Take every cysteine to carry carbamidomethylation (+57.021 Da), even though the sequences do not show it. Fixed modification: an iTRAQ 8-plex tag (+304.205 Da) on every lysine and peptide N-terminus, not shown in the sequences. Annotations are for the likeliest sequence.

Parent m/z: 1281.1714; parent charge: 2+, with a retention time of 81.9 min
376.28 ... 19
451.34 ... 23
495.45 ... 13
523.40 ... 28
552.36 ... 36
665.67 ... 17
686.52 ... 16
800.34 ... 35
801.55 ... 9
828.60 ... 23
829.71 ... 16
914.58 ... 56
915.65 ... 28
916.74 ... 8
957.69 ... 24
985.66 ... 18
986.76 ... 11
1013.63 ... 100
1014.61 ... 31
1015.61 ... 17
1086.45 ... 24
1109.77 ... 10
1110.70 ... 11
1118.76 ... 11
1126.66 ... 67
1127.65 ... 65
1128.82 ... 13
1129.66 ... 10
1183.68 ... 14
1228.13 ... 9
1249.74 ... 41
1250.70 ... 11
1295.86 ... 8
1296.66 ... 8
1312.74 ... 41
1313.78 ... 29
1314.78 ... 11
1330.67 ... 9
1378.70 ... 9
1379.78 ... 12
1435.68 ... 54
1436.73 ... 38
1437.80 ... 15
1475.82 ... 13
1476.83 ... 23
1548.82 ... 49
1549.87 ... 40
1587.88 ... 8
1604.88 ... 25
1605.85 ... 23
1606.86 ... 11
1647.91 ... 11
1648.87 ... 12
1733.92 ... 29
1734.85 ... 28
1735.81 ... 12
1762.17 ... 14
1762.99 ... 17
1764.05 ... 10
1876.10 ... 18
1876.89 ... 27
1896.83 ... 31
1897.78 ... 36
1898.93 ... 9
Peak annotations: y1 +K = 451.34; y2 +T = 552.36; y4 +YI = 828.60; y5 +E = 957.69; y7 +YE = 1249.74; y8 +E = 1378.70; y9 +G = 1435.68; y10 +L = 1548.82; y11 +V = 1647.91; y13 +NN = 1876.10; b1 +A = 376.28; b2 +F = 523.40; b3 +Y = 686.52; b4 +N = 800.34; b5 +N = 914.58; b6 +V = 1013.63; b7 +L = 1126.66; b8 +G = 1183.68; b9 +E = 1312.74; b10 +Y = 1475.82; b11 +E = 1604.88; b12 +E = 1733.92; b13 +Y = 1896.83; b7-NH3 = 1109.77; b11-NH3 = 1587.88; a2 = 495.45; a6 = 985.66; y4 13C = 829.71; b5 13C = 915.65; b6 13C = 1014.61; y7 13C = 1250.70; b9 13C = 1313.78; y9 13C = 1436.73; y10 13C = 1549.87; b11 13C = 1605.85; y11 13C = 1648.87; b12 13C = 1734.85; b13 13C = 1897.78
Matches:
1. AFYNNVLGEYEEYITK, 0.99
PTMs: only the fixed ones; Calculated mass: 2560.3311 Da; Precursor mass error: -1.1 ppm; Share of listed intensity explained: 74%; Protein: Ornithine aminotransferase, mitochondrial (Oat, P04182); Position in protein: 114-129; Neutral mass: 2560.328 Da; Stretches of unproven order: none

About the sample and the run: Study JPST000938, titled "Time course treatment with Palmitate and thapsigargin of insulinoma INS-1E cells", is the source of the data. The sample was obtained from Rattus rattus. Experimental condition: material: INS-1E insulinoma cells; strain: INS-1E. enzyme=trypsin. Fragmentation was carried out by CID, with LTQ Orbitrap Velos as the instrument. Fragment masses are of low resolution, good to about 0.5 m/z.